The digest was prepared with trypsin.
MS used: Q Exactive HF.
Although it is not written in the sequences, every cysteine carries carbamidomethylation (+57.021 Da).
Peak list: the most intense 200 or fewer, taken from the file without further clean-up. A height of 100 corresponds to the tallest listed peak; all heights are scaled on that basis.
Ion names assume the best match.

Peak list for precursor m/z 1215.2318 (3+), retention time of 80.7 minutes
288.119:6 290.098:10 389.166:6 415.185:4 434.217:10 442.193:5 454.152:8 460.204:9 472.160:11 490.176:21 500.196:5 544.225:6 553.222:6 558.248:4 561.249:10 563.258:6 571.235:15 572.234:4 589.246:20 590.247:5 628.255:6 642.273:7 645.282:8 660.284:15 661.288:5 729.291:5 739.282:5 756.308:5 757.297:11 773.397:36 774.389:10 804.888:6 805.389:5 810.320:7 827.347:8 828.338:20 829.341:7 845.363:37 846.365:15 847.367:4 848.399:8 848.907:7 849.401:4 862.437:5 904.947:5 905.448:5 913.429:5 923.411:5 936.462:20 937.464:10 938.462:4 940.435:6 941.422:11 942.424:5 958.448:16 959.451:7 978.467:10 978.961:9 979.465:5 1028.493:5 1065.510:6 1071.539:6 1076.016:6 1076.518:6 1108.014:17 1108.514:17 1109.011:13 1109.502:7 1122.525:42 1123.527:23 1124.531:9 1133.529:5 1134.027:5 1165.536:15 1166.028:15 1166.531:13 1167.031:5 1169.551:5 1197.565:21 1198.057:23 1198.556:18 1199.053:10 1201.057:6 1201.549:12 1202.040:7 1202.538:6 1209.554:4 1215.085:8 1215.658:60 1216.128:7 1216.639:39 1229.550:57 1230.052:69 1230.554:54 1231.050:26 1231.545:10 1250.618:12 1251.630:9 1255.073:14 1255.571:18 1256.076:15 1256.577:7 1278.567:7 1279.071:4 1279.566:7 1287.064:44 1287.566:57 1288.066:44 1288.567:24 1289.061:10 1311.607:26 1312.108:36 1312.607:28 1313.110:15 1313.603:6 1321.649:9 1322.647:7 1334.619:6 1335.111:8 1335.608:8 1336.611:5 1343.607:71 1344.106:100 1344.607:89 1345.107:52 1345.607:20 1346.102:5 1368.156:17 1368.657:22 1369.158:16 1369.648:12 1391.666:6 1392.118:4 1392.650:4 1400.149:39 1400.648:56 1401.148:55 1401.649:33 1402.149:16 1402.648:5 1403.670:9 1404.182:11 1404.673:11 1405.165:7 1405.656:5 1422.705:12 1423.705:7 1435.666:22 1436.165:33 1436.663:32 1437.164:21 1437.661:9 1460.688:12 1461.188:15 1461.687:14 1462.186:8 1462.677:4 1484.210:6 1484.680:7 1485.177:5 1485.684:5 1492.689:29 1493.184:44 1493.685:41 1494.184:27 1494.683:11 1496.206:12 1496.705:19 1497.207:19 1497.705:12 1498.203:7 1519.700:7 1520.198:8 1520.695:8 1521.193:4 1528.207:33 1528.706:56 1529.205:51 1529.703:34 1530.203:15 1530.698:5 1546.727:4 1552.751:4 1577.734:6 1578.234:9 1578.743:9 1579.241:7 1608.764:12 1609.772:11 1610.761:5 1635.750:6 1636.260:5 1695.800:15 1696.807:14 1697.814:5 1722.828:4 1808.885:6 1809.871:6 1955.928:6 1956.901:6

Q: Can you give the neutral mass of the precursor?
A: That works out to 3642.674 Da: (m/z − 1.00728) × 3.

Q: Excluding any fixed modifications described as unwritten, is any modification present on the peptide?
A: Modified: yes (oxidation on M18).

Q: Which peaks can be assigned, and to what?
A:
y3 +CVR: 434.217
y4 +E: 563.258
y6 +PL: 773.397
y7 +Y: 936.462
y8 +E: 1065.510
y9 +G: 1122.525
y10 +K: 1250.618
y11 +A: 1321.649
y12 +T: 1422.705
y14 +GE: 1608.764
y14 2+: 804.888
y15 +S: 1695.800
y15 2+: 848.399
y16 +L: 1808.885
y16 2+: 904.947
y17 +M(+15.99): 1955.928
y17 2+: 978.467
y19 2+ +CV: 1108.014
y20 2+ +D: 1165.536
y21 2+ +A: 1201.057
y22 2+ +G: 1229.550
y23 2+ +D: 1287.064
y24 2+ +L: 1343.607
y25 2+ +I: 1400.149
y26 2+ +A: 1435.666
y27 2+ +N: 1492.689
y28 2+ +A: 1528.207
y29 2+ +V: 1577.734
b3 +AES: 288.119
b5 +SD: 490.176
b6 +V: 589.246
b7 +A: 660.284
b9 +NA: 845.363
b10 +I: 958.448
b11 +L: 1071.539
b29 2+: 1484.680
y19-CH4SO 2+: 1076.016
y20-CH4SO 2+: 1133.529
y23-CH4SO 2+: 1255.073
y23-NH3 2+: 1278.567
y24-CH4SO 2+: 1311.607
y24-H2O 2+: 1334.619
y25-CH4SO 2+: 1368.156
y26-CH4SO 2+: 1403.670
y27-CH4SO 2+: 1460.688
y28-CH4SO 2+: 1496.206
y28-NH3 2+: 1519.700
b5-H2O: 472.160
b6-H2O: 571.235
b7-H2O: 642.273
b8-H2O: 756.308
b8-NH3: 757.297
b9-H2O: 827.347
b9-NH3: 828.338
b10-H2O: 940.435
b10-NH3: 941.422
a6: 561.249
prec-NH3 3+: 1209.554
internal SSD: 290.098
internal SSDV: 389.166
b6-H2O 13C: 572.234
b6 13C: 590.247
b7 13C: 661.288
y14 2+ 13C: 805.389
b9-NH3 13C: 829.341
b9 13C: 846.365
b9 13C2: 847.367
y15 2+ 13C: 848.907
y15 2+ 13C2: 849.401
y16 2+ 13C: 905.448
y7 13C: 937.464
y7 13C2: 938.462
b10-NH3 13C: 942.424
b10 13C: 959.451
y17 2+ 13C: 978.961
y17 2+ 13C2: 979.465
y19-CH4SO 2+ 13C: 1076.518
y19 2+ 13C: 1108.514
y19 2+ 13C2: 1109.011
y9 13C: 1123.527
y9 13C2: 1124.531
y20-CH4SO 2+ 13C: 1134.027
y20 2+ 13C: 1166.028
y20 2+ 13C2: 1166.531
y20 2+ 13C3: 1167.031
y21 2+ 13C: 1201.549
y22 2+ 13C: 1230.052
y22 2+ 13C2: 1230.554
y22 2+ 13C3: 1231.050
y10 13C: 1251.630
y23-CH4SO 2+ 13C: 1255.571
y23-CH4SO 2+ 13C2: 1256.076
y23-CH4SO 2+ 13C3: 1256.577
y23-NH3 2+ 13C: 1279.071
y23-NH3 2+ 13C2: 1279.566
y23 2+ 13C: 1287.566
y23 2+ 13C2: 1288.066
y23 2+ 13C3: 1288.567
y24-CH4SO 2+ 13C: 1312.108
y24-CH4SO 2+ 13C2: 1312.607
y24-CH4SO 2+ 13C3: 1313.110
y11 13C: 1322.647
y24-H2O 2+ 13C: 1335.111
y24-H2O 2+ 13C2: 1335.608
y24 2+ 13C: 1344.106
y24 2+ 13C2: 1344.607
y24 2+ 13C3: 1345.107
y25-CH4SO 2+ 13C: 1368.657
y25-CH4SO 2+ 13C2: 1369.158
y25 2+ 13C: 1400.648
y25 2+ 13C2: 1401.148
y25 2+ 13C3: 1401.649
y26-CH4SO 2+ 13C: 1404.182
y26-CH4SO 2+ 13C2: 1404.673
y26-CH4SO 2+ 13C3: 1405.165
y12 13C: 1423.705
y26 2+ 13C: 1436.165
y26 2+ 13C2: 1436.663
y26 2+ 13C3: 1437.164
y27-CH4SO 2+ 13C: 1461.188
y27-CH4SO 2+ 13C2: 1461.687
y27-CH4SO 2+ 13C3: 1462.186
b29 2+ 13C: 1485.177
b29 2+ 13C2: 1485.684
y27 2+ 13C: 1493.184
y27 2+ 13C2: 1493.685
y27 2+ 13C3: 1494.184
y28-CH4SO 2+ 13C: 1496.705
y28-CH4SO 2+ 13C2: 1497.207
y28-CH4SO 2+ 13C3: 1497.705
y28-NH3 2+ 13C: 1520.198
y28-NH3 2+ 13C2: 1520.695
y28-NH3 2+ 13C3: 1521.193
y28 2+ 13C: 1528.706
y28 2+ 13C2: 1529.205
y28 2+ 13C3: 1529.703
y29 2+ 13C: 1578.234
y29 2+ 13C2: 1578.743
y29 2+ 13C3: 1579.241
y14 13C: 1609.772
y15 13C: 1696.807
y15 13C2: 1697.814

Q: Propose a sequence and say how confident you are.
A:
1) AESSDVANAILDGADCVM(+15.99)LSGETAKGEYPLECVR, 90%